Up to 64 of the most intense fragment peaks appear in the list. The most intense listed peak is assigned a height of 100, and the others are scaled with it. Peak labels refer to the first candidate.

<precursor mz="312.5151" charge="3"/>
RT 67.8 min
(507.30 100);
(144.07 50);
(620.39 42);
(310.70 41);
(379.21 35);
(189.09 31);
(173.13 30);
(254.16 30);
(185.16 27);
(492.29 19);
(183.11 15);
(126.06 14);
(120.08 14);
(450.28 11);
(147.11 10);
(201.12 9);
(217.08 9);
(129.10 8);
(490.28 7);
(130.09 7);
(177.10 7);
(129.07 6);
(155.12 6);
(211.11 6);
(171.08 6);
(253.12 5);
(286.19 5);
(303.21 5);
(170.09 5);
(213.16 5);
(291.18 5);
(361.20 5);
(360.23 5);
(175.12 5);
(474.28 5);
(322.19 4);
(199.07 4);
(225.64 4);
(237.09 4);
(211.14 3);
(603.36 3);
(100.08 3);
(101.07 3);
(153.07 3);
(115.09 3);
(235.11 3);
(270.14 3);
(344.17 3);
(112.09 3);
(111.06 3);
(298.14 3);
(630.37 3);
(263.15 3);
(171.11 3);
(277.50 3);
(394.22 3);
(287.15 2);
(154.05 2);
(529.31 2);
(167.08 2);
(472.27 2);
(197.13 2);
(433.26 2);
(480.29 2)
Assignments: 147.11 y1, 303.21 y2, 450.28 y3, 225.64 y3²⁺, 507.30 y4, 254.16 y4²⁺, 620.39 y5, 310.70 y5²⁺, 360.23 y6²⁺, 217.08 b2, 129.10 y1-H2O, 130.09 y1-NH3, 286.19 y2-NH3, 433.26 y3-NH3, 490.28 y4-NH3, 603.36 y5-NH3, 199.07 b2-H2O, 298.14 b3-H2O, 189.09 a2, 171.11 internal LG, 173.13 internal TV-CO, 183.11 internal TV-H2O, 185.16 internal VL-CO, 201.12 internal TV, 213.16 internal VL, 361.20 internal GFR, 474.28 internal LGFR, 112.09 immonium R-NH3, 120.08 immonium F
Possible peptides:
1. DTVLGFRK (0.99)
Chemical formula: C42H70N12O12; Backbone bonds with an ion: 6 of 7; Organism: Homo sapiens; Precursor neutral mass: 934.523 Da

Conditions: The specimen is from Homo sapiens. The proteins underwent trypsin digestion. Tandem mass spectra were obtained by HCD.